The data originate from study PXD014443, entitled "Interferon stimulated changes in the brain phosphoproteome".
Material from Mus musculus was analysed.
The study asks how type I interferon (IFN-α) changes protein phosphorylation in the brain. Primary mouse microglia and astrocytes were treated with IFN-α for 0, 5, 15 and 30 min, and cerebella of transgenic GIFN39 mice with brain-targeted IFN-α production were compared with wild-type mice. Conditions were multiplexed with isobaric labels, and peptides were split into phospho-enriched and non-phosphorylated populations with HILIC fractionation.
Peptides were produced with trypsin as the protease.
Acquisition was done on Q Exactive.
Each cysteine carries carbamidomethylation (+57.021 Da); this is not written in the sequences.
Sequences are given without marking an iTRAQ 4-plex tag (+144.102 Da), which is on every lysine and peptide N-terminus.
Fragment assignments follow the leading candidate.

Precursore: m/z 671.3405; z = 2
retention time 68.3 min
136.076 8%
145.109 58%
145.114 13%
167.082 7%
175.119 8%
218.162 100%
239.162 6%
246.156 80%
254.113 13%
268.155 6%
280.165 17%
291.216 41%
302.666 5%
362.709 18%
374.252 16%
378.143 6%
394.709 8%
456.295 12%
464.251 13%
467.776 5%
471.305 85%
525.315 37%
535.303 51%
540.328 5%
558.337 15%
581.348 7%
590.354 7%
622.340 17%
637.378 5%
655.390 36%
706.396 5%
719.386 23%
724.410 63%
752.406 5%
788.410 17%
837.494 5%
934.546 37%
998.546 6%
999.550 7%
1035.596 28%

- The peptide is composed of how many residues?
  9 residues.

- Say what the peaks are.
  y1 +K (291.22); y3 +PM[+15.9949] (535.30); y4 +S (622.34); y5 +P (719.39); b1 +T (246.16); b3 +PL (456.30); y2-CH4SO (374.25); y3-CH4SO (471.31); y4-CH4SO (558.34); y4-H2O^2 (302.67); y5-CH4SO (655.39); y6-H3PO4 (788.41); y6-H3PO4^2 (394.71); y8-H3PO4 (998.55); b4-H3PO4 (525.32); a1 (218.16); internal PLS[+79.9663] (378.14); cleaved tag (145.11); y8-H3PO4 M+1 (999.55)

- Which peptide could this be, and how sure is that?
  TPLS[+79.9663]PSPM[+15.9949]K
Confidence in the match: secure, 99%
Alternatives: none close

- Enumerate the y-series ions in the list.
  y1, y3, y4 and y5.

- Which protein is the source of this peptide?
  Cytospin-A (Specc1l, Q2KN98), residues 866 to 874.